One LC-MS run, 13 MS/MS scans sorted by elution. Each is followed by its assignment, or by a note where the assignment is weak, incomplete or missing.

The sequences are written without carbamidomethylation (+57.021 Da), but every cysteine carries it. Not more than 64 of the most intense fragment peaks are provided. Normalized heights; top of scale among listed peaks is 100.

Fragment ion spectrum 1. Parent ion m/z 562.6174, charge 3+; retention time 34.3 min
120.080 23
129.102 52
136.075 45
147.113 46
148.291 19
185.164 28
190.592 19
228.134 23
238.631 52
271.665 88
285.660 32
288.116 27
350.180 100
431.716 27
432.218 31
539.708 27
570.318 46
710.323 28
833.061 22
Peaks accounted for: 147.11 (y1 +K), 710.32 (y6), 570.32 (b4), 285.66 (b4++), 350.18 (b5++ +E), 431.72 (b6++ +Y), 129.10 (y1-H2O), 288.12 (internal TEG), 120.08 (imm(F)), 136.08 (imm(Y)), 432.22 (b6++ M+1)
Call: IRYHEYITEGFEK picked at isotope +1
Reliability: 0.90
Molecular formula: C78H113N19O23; Calculated monoisotopic mass: 1683.8257 Da

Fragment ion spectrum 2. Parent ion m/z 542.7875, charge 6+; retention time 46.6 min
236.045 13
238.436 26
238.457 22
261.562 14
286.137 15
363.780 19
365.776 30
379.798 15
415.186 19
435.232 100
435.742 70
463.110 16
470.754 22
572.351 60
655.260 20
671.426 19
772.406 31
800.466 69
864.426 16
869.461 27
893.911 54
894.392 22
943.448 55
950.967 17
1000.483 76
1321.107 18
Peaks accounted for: 772.41 (y7), 869.46 (y8 +P), 435.23 (y8++), 470.75 (y9++ +A)
Call: VIVGDPTSHHGKEFHVEEVLVAPGFNVHAK picked at isotope +2
Reliability: 0.60
Other candidates: something unlisted, probability 0.40

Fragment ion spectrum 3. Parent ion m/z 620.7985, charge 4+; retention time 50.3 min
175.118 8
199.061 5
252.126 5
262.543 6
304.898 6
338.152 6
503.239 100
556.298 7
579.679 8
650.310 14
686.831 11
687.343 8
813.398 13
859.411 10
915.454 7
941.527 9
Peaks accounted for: 175.12 (y1 +R), 503.24 (y4 +PAC), 252.13 (y4++), 650.31 (y5 +F), 686.83 (b12++), 915.45 (b16++)
Call: TKGKEAPFNHFDPSCLFPACR picked at isotope +1
Reliability: 0.60
Other candidates: something unlisted, probability 0.40

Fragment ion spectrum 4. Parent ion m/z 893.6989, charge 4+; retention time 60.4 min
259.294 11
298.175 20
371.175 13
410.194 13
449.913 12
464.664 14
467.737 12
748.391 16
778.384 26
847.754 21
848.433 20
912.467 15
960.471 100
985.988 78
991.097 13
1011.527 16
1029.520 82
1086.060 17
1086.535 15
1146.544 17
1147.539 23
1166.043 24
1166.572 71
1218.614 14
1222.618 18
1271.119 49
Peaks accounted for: 748.39 (y7), 960.47 (y9 +PD), 1146.54 (y10 +W), 985.99 (y18++), 1086.06 (y20++ +IS), 1166.04 (y21++ +C), 1222.62 (y22++ +I), 1271.12 (y23++ +P), 847.75 (y23+++), 1029.52 (b10), 298.18 (b3-H2O), 1011.53 (b10-H2O), 371.18 (internal PIC), 1147.54 (y10 M+1)
Call: TTIQGQEISAPICISPTAFHSIAWPDGEKSTAR picked at isotope +2
Reliability: 0.90
Molecular formula: C156H245N43O51S; Calculated monoisotopic mass: 3568.7620 Da; From protein: 2-Hydroxyacid oxidase 2 (Hao2, Q07523); Taxon: Rattus norvegicus

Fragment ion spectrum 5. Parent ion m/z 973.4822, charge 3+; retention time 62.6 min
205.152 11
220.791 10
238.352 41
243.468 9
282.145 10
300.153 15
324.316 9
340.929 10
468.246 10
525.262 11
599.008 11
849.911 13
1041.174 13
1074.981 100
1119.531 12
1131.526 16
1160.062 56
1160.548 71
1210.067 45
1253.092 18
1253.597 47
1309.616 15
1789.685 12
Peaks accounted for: 1074.98 (y19++), 1131.53 (y20++ +I), 1160.06 (y21++ +G), 1253.09 (y23++ +SV), 1309.62 (y24++ +L), 300.15 (b3 +EVA), 282.15 (b3-H2O), 1253.60 (y23++ M+1)
Call: EVALSVGIPENSIVFMADRGECVPGDR picked at isotope +1
Reliability: 0.60
Other candidates: something unlisted, probability 0.40

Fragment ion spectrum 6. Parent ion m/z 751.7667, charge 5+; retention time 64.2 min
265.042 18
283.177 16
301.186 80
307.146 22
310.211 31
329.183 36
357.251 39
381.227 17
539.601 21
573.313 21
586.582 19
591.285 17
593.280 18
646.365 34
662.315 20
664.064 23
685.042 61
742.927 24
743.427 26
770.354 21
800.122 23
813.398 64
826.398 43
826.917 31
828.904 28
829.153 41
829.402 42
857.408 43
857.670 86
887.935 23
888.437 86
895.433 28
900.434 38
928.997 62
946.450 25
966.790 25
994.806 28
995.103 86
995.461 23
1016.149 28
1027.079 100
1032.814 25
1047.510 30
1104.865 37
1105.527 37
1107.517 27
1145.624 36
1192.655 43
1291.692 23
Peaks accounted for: 381.23 (y3 +PHK), 813.40 (y7), 900.43 (y8 +S), 1047.51 (y9 +F), 887.94 (y15++), 994.81 (y24+++), 329.18 (b4), 301.19 (a4), 888.44 (y15++ M+1)
Call: ASGIIDTLFQDRFFTHEPQDIHHFSPMGFPHK picked at isotope +2
Reliability: 0.50
Other candidates: ASGIIDTLFQ(deam)DRFFTHEPQDIHHFSPMGFPHK picked at isotope +1, probability 0.05; something unlisted, probability 0.45
Either deamidation, or the instrument picked a heavier isotope.

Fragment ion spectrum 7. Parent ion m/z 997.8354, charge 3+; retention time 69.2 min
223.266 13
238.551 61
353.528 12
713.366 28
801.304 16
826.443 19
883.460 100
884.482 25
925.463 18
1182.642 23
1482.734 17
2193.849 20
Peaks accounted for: 713.37 (y5), 826.44 (y6 +L), 883.46 (y7 +G)
Call: GKVFQPTPCSEEFVTTNALGLVEFYR picked at isotope +2
Reliability: 0.60
Other candidates: something unlisted, probability 0.40

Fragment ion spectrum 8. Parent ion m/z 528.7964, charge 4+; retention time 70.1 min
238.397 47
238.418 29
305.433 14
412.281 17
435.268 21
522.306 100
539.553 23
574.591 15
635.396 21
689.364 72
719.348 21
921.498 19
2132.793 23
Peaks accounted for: 435.27 (y3 +FIR), 522.31 (y4 +S), 635.40 (y5 +I), 921.50 (b8), 689.36 (b12++)
Call: VVNISRDHIIDDVISFIR picked at isotope +1
Reliability: 0.90
Molecular formula: C94H155N27O28; Calculated monoisotopic mass: 2110.1535 Da; From protein: Complement component C9 (C9, Q62930); Taxon: Rattus norvegicus

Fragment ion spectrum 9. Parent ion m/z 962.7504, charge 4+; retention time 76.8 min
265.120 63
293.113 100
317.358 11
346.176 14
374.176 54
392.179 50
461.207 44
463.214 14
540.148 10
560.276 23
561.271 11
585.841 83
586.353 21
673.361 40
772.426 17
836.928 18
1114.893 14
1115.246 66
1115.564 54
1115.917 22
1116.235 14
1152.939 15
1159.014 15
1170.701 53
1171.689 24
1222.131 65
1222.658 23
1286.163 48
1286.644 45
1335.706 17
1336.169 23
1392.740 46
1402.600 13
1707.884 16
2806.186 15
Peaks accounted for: 1170.70 (y11), 585.84 (y11++), 1286.16 (y22++), 1335.71 (y23++ +V), 1114.89 (y29+++), 293.11 (b2 +EY), 392.18 (b3 +V), 374.18 (b3-H2O), 265.12 (a2), 461.21 (internal PSFE), 560.28 (internal PSFEV), 673.36 (internal PSFEVL)
Call: EYVLPSFEVLVEPTEKFYYIDDPKGLEVSITAR picked at isotope +1
Reliability: 0.60
Other candidates: something unlisted, probability 0.40

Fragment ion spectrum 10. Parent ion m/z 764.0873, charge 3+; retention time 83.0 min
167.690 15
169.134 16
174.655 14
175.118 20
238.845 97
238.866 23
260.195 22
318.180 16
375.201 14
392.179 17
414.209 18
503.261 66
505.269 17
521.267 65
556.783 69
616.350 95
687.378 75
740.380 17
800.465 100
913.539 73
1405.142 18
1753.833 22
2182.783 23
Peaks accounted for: 175.12 (y1 +R), 375.20 (y3 +EA), 503.26 (y4 +Q), 616.35 (y5 +L), 687.38 (y6 +A), 800.47 (y7 +I), 913.54 (y8 +L), 521.27 (b10-H2O++), 556.78 (b11-H2O++), 318.18 (internal AFV)
Call: NTKEADVSLTAFVLIALQEAR picked at isotope +1
Reliability: 0.85
Other candidates: something unlisted, probability 0.15
Molecular formula: C101H169N27O33; Calculated monoisotopic mass: 2288.2376 Da; From protein: Complement C3 (C3, P01026); Taxon: Rattus norvegicus

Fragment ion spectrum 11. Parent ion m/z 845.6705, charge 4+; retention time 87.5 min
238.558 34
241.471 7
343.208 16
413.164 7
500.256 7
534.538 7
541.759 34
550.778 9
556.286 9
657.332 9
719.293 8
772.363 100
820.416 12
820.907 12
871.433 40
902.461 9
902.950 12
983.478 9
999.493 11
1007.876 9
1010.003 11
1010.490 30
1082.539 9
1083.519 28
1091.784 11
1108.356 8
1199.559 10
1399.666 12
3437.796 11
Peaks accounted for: 820.42 (y7), 983.48 (y8 +Y), 1199.56 (y10 +TD), 1399.67 (y12 +SL), 820.91 (y14++ +LQ), 902.46 (y15++ +Y), 1010.00 (y17++ +SQ), 1083.52 (y18++ +F), 556.29 (b5), 657.33 (b6 +T), 772.36 (b7 +D), 871.43 (b8 +V), 999.49 (b9 +Q), 500.26 (b9++), 550.78 (b10++ +T), 1082.54 (b10-H2O), 541.76 (b10-H2O++)
Call: RQAAETDVQTLFSQYLQSLTDYGKDLMEK picked at isotope +1
Reliability: 0.98
Molecular formula: C147H232N38O51S; Calculated monoisotopic mass: 3377.6449 Da; From protein: Apolipoprotein A-II (Apoa2, P04638); Taxon: Rattus norvegicus

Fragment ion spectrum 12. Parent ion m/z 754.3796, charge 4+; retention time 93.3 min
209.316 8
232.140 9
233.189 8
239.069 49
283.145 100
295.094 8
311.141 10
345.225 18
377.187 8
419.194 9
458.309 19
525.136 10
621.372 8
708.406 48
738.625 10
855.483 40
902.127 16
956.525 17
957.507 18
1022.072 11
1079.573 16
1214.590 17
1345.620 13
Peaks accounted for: 232.14 (y2 +GR), 345.23 (y3 +L), 458.31 (y4 +L), 621.37 (y5 +Y), 708.41 (y6 +S), 855.48 (y7 +F), 956.53 (y8 +T), 1345.62 (y11 +MEE), 311.14 (b2 +YF), 1214.59 (b10), 283.15 (a2)
Call: YFSMTEVDKLGIGKVMEETFSYLLGR picked at isotope +1
Reliability: 0.90
Molecular formula: C137H213N31O41S2; Calculated monoisotopic mass: 3012.4977 Da; From protein: Arginase-1 (Arg1, P07824); Taxon: Rattus norvegicus

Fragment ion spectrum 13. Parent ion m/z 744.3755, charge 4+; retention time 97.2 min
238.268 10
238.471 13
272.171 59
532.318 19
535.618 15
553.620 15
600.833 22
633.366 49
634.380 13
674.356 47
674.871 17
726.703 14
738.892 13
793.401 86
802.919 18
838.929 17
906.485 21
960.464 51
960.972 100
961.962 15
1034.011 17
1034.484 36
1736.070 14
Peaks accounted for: 272.17 (y2 +PR), 532.32 (y4 +FL), 633.37 (y5 +T), 793.40 (y6 +C), 906.49 (y7 +L), 600.83 (b10++), 674.36 (b11++ +F), 802.92 (b13++ +QE), 535.62 (b13+++), 960.46 (b16++ +AED), 1034.01 (b17++ +F), 960.97 (b16++ M+1)
Call: KQVDAFRQNLFQEAEDFLCTFLPR picked at isotope +2
Reliability: 0.90
Molecular formula: C134H202N36O39S; Calculated monoisotopic mass: 2971.4651 Da; From protein: Proteasome activator complex subunit 2 (Psme2, Q63798); Taxon: Rattus norvegicus

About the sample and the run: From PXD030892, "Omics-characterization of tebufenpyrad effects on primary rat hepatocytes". Organism(s): Rattus norvegicus. Conditions of this sample: treatment: vehicle (DMSO); dose: 0 µM (1% DMSO); time: 24 h. Proteolysis was carried out with trypsin. MS/MS acquired on Q Exactive.